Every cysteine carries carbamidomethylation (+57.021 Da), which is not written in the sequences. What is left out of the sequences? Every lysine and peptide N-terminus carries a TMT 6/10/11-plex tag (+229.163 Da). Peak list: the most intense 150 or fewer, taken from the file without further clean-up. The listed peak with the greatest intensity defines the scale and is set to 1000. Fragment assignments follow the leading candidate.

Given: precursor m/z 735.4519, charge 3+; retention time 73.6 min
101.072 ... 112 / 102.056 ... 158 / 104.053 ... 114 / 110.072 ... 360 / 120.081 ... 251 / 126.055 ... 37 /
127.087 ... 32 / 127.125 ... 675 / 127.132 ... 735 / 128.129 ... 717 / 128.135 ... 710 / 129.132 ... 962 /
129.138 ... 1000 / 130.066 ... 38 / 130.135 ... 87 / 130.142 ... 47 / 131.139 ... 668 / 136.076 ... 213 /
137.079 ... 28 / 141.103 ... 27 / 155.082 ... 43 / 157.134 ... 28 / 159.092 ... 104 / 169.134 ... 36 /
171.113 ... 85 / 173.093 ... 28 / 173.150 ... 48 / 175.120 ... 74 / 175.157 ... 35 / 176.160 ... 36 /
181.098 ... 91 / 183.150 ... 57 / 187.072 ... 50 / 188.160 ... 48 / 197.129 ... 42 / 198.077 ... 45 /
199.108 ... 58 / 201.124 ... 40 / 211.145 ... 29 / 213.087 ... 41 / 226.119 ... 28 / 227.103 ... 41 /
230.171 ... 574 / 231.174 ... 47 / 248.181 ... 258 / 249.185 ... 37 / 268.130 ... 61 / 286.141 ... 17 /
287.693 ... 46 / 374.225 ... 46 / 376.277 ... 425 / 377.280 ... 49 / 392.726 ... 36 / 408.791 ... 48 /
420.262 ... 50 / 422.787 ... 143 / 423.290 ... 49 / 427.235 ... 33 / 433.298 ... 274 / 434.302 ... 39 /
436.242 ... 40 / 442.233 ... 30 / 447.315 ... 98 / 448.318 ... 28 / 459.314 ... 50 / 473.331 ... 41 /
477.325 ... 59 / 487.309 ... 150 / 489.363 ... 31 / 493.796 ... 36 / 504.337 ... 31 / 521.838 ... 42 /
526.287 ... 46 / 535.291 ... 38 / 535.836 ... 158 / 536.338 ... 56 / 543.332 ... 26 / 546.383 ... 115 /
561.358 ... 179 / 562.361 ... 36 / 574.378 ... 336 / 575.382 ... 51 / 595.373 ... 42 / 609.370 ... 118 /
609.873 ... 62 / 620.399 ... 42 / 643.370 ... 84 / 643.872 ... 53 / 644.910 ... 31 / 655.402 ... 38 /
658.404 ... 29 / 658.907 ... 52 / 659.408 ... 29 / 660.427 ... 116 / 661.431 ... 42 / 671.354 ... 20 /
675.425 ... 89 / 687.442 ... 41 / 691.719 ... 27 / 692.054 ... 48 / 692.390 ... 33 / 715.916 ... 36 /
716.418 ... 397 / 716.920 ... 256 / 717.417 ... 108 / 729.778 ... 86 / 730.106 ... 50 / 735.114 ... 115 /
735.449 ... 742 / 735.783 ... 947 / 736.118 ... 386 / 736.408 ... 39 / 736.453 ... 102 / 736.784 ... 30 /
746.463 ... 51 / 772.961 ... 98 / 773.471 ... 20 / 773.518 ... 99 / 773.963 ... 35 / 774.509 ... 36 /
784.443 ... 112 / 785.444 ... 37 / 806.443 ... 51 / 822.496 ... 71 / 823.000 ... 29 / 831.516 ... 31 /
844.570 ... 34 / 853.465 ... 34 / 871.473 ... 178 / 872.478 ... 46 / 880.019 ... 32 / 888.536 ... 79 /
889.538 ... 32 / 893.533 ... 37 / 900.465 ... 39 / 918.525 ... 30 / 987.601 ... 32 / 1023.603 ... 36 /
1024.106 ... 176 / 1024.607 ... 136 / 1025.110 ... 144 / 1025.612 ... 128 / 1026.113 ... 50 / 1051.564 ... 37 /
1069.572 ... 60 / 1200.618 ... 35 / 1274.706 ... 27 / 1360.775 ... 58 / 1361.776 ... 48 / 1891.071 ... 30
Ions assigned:
376.277  y1
447.315  y2
561.358  y3
660.427  y4
773.518  y5
888.536  y6
987.601  y7
1360.775  y10
374.225  b2
487.309  b3
844.570  b4
422.787  b4^2
535.836  b6^2
609.370  b7^2
658.907  b8^2
716.418  b9^2
772.961  b10^2
822.496  b11^2
459.314  a3
729.778  precursor-17^3
735.449  precursor^3
442.233  internal DIVN
102.056  E immonium
120.081  F immonium
230.171  intact tag
127.125  tag reporter
127.132  tag reporter
128.129  tag reporter
128.135  tag reporter
129.132  tag reporter
129.138  tag reporter
130.135  tag reporter
130.142  tag reporter
131.139  tag reporter
231.174  intact tag 13C
377.280  y1 13C
423.290  b4^2 13C
448.318  y2 13C
536.338  b6^2 13C
562.361  y3 13C
609.873  b7^2 13C
659.408  b8^2 13C
661.431  y4 13C
716.920  b9^2 13C
717.417  b9^2 13C2
730.106  precursor-17^3 13C
735.783  precursor^3 13C
736.118  precursor^3 13C2
736.453  precursor^3 13C3
823.000  b11^2 13C
889.538  y6 13C
1361.776  y10 13C
Assignment: GSLKPEFVDIVNAK
Conf.: 0.99
Modifications: only the fixed ones; Precursor error: +7.0 ppm; Bonds covered: 11 of 13; From protein: Triosephosphate isomerase (TPI1, A0A669CAW6); Residues: 233-246; Taxon: Oreochromis niloticus; Order not shown by the fragments: G1-S2, P5-E6

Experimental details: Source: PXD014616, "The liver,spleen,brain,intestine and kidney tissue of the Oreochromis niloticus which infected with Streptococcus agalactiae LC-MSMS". The sample was prepared from Oreochromis niloticus niloticus. Sample conditions: fraction: 5. enzyme=trypsin. Fragment spectra were generated by HCD and measured on Q Exactive.